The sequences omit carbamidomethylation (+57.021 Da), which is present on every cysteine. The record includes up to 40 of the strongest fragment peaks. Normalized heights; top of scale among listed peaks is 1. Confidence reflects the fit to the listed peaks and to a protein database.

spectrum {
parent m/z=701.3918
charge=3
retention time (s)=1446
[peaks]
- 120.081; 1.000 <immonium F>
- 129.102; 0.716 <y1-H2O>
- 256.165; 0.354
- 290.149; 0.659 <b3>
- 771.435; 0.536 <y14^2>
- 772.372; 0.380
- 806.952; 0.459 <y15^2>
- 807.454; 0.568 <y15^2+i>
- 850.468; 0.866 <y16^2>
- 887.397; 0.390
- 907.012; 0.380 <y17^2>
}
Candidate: AAFLSAVAKGETQSPLIDRK
Match probability: 60%
Neutral mass: 2101.154 Da

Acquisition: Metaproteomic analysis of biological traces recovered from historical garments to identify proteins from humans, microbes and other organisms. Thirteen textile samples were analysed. Recorded for this sample: material: biological traces on historical clothing; extract: SDS-PAGE single band, trypsin digest. Cleaved with trypsin. Source instrument: Orbitrap Astral.